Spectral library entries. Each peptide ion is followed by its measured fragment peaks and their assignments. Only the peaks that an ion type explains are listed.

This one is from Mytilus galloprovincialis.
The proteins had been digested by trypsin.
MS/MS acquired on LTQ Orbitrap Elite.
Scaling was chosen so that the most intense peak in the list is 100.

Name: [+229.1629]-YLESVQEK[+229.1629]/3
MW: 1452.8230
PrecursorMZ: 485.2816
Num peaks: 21
101.070 11 Imm-Q
102.055 9 Imm-E
230.170 57 whole tag
308.186 6 y3-H2O++
365.238 19 a1
376.275 58 y1
393.233 72 b1
478.322 15 a2
487.307 13 y2-H2O
505.318 45 y2
506.317 69 b2
607.365 26 a3
615.366 3 y3-H2O
616.349 35 y3-NH3
633.376 40 y3
635.360 100 b3
694.397 28 a4
704.381 46 b4-H2O
722.392 62 b4
793.468 8 a5
821.460 8 b5
Assignment confidence: very strong

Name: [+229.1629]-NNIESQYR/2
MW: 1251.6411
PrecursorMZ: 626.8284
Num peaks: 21
101.070 14 Imm-Q
136.076 46 Imm-Y
158.092 31 y1-NH3
175.119 74 y1
230.170 100 whole tag
316.218 12 a1
321.156 33 y2-NH3
344.213 27 b1
430.261 20 a2
458.256 88 b2
543.345 35 a3
553.273 39 y4
571.340 39 b3
672.388 17 a4
682.317 19 y5
700.383 53 b4
769.404 14 b5-H2O
787.414 30 b5
909.443 14 y7
915.475 13 b6
1252.645 49 prec
Assignment confidence: very strong

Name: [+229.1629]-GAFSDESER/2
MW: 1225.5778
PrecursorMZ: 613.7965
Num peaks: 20
102.054 21 Imm-E
120.081 24 Imm-F
158.092 23 y1-NH3
175.119 100 y1
230.170 57 whole tag
287.135 11 y2-NH3
287.192 18 b1
330.234 20 a2
358.229 34 b2
391.193 31 y3
477.301 13 a3
505.297 28 b3
520.236 70 y4
592.330 20 b4
707.356 96 b5
722.296 13 y6
808.404 18 a6
836.398 27 b6
869.363 11 y7
923.433 11 b7
Assignment confidence: very strong

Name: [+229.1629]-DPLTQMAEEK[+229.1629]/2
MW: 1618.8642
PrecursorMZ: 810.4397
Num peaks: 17
230.170 100 whole tag
345.197 63 b1
376.276 30 y1
442.250 11 b2
505.319 13 y2
527.337 7 a3
555.334 14 b3
634.357 11 y3
656.381 10 b4
705.398 13 y4
756.442 6 a5
784.437 14 b5
836.437 10 y5
915.474 7 b6
964.490 9 y6
1065.545 10 y7
1275.685 12 y9
Assignment confidence: very strong

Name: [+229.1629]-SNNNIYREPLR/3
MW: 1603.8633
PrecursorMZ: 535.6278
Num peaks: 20
112.087 11 Imm-R-NH3
136.075 36 Imm-Y
158.092 14 y1-NH3
175.119 100 y1
230.170 84 whole tag
317.202 17 b1
368.229 19 y3-NH3
385.256 54 y3
431.245 38 b2
514.298 19 y4
517.293 20 a3
545.288 64 b3
631.334 19 a4
653.373 28 y5-NH3
659.331 60 b4
772.414 12 b5
816.436 63 y6-NH3
929.518 11 y7-NH3
1043.557 12 y8-NH3
1604.872 13 prec
Assignment confidence: very strong